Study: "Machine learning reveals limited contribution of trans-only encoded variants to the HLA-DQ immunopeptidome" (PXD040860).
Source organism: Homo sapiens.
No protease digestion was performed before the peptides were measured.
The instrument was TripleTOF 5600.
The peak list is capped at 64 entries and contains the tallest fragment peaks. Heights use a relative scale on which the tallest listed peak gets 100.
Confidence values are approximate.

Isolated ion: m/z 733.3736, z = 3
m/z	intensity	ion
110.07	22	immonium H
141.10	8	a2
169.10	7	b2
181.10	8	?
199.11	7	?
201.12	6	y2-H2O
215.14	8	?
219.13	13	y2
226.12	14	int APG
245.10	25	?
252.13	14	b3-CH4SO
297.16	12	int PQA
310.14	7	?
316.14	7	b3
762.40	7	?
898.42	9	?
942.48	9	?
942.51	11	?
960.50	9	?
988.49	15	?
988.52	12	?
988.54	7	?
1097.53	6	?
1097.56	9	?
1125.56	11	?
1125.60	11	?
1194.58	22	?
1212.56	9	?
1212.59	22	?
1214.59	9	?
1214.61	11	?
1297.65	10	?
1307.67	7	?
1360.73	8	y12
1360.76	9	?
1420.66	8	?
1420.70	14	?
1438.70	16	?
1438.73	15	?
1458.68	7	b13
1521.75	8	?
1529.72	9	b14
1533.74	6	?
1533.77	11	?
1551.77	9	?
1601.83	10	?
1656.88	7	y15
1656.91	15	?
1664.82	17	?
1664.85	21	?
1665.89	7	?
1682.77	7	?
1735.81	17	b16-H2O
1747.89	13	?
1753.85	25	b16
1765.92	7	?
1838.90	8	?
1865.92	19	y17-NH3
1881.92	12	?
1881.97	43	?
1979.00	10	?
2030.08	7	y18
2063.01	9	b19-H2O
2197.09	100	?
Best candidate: APM(ox)PEPQAPGRYFAHSILTV
How sure: 90%
Mods: oxidation on M3; Chemical formula: C100H152N26O28S; Explained intensity: 25%; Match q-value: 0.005; Neutral mass: 2197.099 Da; Order not shown by the fragments: A1-P2, P4-E5, P6-A8, P9-F13, H15-S16, T19-V20